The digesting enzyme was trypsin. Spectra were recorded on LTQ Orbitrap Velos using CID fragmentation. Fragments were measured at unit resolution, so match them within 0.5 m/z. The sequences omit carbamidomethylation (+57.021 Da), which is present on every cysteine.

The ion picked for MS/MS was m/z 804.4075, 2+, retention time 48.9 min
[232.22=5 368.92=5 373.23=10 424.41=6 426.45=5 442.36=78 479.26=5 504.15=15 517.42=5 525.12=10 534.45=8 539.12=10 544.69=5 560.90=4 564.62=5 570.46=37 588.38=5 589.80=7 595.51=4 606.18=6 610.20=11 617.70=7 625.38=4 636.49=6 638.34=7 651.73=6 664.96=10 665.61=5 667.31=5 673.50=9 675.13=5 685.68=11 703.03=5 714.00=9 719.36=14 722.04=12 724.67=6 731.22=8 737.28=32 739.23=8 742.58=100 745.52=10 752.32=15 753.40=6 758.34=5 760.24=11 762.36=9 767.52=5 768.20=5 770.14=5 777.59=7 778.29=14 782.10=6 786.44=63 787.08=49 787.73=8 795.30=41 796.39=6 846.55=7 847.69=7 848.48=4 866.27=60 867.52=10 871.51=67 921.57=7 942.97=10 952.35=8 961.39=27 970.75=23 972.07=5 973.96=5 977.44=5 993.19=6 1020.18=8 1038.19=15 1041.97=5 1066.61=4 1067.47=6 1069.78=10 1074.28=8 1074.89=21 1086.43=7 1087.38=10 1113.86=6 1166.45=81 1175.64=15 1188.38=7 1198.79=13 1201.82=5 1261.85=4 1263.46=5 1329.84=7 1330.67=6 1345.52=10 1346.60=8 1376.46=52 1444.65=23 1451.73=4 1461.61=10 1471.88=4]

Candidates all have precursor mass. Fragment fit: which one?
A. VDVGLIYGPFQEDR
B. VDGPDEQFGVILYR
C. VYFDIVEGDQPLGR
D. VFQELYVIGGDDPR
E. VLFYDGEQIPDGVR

Answer: C
The matched b and y ions number 3 for A, 3 for B, 18 for C, 2 for D and 3 for E.

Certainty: firm
Peak labels: 232.22 = y2; 442.36 = y4; 570.46 = y5; 685.68 = y6; 742.58 = y7; 871.51 = y8; 970.75 = y9; 1198.79 = y11; 1345.52 = y12; 673.50 = y12(2+); 525.12 = b4; 638.34 = b5; 737.28 = b6; 866.27 = b7; 1166.45 = b10; 1376.46 = b12; 424.41 = y4-18; 1066.61 = y10-17; 719.36 = b6-18; 795.30 = precursor-18(2+); 1346.60 = y12 isotope